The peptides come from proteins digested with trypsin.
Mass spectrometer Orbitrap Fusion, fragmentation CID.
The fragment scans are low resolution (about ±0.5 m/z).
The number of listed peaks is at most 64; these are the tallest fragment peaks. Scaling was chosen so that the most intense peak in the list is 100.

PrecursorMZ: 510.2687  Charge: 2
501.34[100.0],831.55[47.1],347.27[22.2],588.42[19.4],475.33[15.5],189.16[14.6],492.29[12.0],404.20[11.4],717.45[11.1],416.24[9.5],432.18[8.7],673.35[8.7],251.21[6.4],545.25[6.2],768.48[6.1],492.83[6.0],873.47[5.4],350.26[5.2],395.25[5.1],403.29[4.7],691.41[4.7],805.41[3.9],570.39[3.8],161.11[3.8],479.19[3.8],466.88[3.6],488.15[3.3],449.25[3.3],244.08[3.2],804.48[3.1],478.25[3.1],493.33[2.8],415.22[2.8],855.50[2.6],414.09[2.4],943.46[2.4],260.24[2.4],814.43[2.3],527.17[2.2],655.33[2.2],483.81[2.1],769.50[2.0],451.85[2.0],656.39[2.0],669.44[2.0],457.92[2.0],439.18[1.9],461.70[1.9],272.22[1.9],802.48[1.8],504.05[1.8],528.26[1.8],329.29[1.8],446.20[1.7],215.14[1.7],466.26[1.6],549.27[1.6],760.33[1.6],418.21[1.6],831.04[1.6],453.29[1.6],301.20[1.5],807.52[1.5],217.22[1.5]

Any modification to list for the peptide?
None to report.

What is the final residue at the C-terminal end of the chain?
Lysine [K].

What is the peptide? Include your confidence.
{"STNELQSLK": "99%"}

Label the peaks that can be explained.
ion	m/z
y2	260.24
y3	347.27
y4	475.33
y5	588.42
y6	717.45
y7	831.55
y7++	416.24
y8++	466.88
b2	189.16
b4	432.18
b5	545.25
b6	673.35
b8	873.47
y5-H2O	570.39
y7-NH3	814.43
b4-NH3	415.22
b6-H2O	655.33
b8-H2O	855.50
a2	161.11
a4	404.20
precursor-H2O++	501.34

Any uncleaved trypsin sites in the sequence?
No site was missed.

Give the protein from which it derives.
NACHT domain-containing protein (AB1Y20_011556, A0AB34IIW4), residues 743 to 751.